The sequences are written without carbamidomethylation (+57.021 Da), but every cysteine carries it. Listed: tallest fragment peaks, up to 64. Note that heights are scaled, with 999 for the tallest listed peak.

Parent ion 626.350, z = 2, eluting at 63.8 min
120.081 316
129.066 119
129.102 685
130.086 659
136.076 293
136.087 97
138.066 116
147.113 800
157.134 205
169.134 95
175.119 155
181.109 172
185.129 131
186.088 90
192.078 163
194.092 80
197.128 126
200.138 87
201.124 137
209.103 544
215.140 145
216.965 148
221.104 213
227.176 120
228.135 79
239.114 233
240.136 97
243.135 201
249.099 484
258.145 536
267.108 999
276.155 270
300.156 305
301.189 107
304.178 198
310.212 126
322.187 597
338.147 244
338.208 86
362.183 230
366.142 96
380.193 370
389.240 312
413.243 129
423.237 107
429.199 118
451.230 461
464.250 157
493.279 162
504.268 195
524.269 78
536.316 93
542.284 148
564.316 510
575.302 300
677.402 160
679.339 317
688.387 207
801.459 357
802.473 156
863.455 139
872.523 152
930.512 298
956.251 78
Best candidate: IAHELLADLEK
Reliability: confident, 99%
Modifications: none | Chemical formula: C56H94N14O18 | Calculated monoisotopic mass: 1250.6871 Da | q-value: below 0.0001 | Protein: DNA gyrase subunit A (gyrA, B4EZ29) | Residues: 130-140 | Organism: Proteus mirabilis | Observed mass: 1250.685 Da
Assignments:
120.081 316 unassigned
129.066 119 unassigned
129.102 685 y1-H2O
130.086 659 y1-NH3
136.076 293 unassigned
136.087 97 unassigned
138.066 116 unassigned
147.113 800 y1
157.134 205 a2
169.134 95 unassigned
175.119 155 unassigned
181.109 172 internal-AH-CO
185.129 131 b2
186.088 90 unassigned
192.078 163 unassigned
194.092 80 unassigned
197.128 126 unassigned
200.138 87 unassigned
201.124 137 unassigned
209.103 544 internal-AH
215.140 145 internal-EL-CO
216.965 148 unassigned
221.104 213 unassigned
227.176 120 internal-LL
228.135 79 unassigned
239.114 233 internal-HE-CO
240.136 97 unassigned
243.135 201 internal-EL
249.099 484 internal-HE-H2O
258.145 536 y2-H2O
267.108 999 internal-HE
276.155 270 y2
300.156 305 internal-LAD
301.189 107 unassigned
304.178 198 b3-H2O
310.212 126 unassigned
322.187 597 b3
338.147 244 internal-AHE
338.208 86 unassigned
362.183 230 internal-HEL-H2O
366.142 96 unassigned
380.193 370 internal-HEL
389.240 312 y3
413.243 129 internal-LLAD
423.237 107 b8-H2O^2
429.199 118 internal-ADLE
451.230 461 b4
464.250 157 unassigned
493.279 162 internal-HELL
504.268 195 y4
524.269 78 unassigned
536.316 93 a5
542.284 148 unassigned
564.316 510 b5
575.302 300 y5
677.402 160 b6
679.339 317 unassigned
688.387 207 y6
801.459 357 y7
802.473 156 unassigned
863.455 139 b8
872.523 152 unassigned
930.512 298 y8
956.251 78 unassigned

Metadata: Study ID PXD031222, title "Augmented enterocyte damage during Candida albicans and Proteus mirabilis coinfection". Organisms in this study: Candida albicans and Proteus mirabilis HI4320. Sample details: strain: HI4320; medium: KBM cell culture medium; treatment: none (unconditioned medium); time: 5 h. The proteins had been digested by trypsin. Tandem mass spectra were obtained on Q Exactive HF.